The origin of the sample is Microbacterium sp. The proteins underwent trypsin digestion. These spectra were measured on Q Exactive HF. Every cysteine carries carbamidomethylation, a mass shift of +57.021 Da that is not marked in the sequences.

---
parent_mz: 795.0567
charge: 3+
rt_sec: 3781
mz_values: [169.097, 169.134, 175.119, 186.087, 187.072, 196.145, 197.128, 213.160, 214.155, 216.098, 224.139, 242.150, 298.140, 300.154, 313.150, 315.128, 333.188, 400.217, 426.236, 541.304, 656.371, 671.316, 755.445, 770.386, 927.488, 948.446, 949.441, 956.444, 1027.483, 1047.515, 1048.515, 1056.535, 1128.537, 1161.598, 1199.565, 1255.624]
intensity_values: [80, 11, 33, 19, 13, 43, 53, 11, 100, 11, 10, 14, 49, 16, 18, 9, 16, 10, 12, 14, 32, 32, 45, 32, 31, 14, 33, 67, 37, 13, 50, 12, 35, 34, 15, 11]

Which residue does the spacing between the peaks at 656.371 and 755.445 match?
Between the peaks lies a gap of 99.074, matching valine (V), for which the residue mass is 99.068.

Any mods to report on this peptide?
Negative.

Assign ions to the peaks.
y8 at 956.444; b7 at 755.445; y9 at 1027.483; y10 at 1128.537; y1 at 175.119; y6 at 770.386; b6 at 656.371; y5 at 671.316; b9 at 927.488; int. EVA at 300.154; y11 at 1199.565; b20^2 at 1047.515; b10 at 1056.535; b12 at 1255.624

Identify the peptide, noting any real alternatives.
GRVTELVGDEQATAGEVAFYDR
ID confidence: 0.99
Looks chimeric with: GAGELLVNSIDADGTR, charge 2, m/z 794.40; its peaks: b3 at 186.087; b4 at 315.128; y3 at 333.188; y9 at 948.446